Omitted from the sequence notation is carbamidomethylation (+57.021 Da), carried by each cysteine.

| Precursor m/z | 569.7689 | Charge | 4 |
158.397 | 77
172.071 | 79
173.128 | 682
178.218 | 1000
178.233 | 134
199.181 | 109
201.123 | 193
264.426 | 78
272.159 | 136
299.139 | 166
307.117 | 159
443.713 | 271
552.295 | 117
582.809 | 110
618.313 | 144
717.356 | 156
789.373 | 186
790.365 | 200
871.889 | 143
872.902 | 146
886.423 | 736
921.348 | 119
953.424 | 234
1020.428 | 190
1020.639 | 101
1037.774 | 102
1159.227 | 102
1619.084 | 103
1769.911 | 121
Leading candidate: SIAVYYDNPHMVPPDK[GG]CR
Confidence: strong, 90%
Could also be: n/a
PTMs: a diglycine remnant of ubiquitin on K16 | Molecular formula: C99H150N28O30S2 | Calculated monoisotopic mass: 2275.0514 Da | Precursor error: -2.2 ppm | Cleavages seen: 7 of 17 | Protein: Testis-expressed protein 264 (TEX264, Q9Y6I9) | Location: 76-93 | Stretches of unproven order: S1-I2, D7-V12, P14-R18
Annotation:
ion	m/z
y6	886.423
a2	173.128
y6^2	443.713
y14^2	953.424
y12^2	790.365
b2	201.123
y5	789.373
y13^2	871.889
b3	272.159

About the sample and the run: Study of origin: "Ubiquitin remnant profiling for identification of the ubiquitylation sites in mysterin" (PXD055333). Sample from Homo sapiens. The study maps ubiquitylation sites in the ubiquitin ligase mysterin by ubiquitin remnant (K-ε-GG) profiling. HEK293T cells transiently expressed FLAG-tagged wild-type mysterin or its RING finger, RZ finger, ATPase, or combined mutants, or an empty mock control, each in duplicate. Experimental condition: strain: HEK293T; material: cells; extract: K-ε-GG ubiquitin remnant peptide enrichment. The peptides result from digestion with trypsin. Mass spectrometer: Orbitrap Fusion Lumos. Fragmentation method: HCD.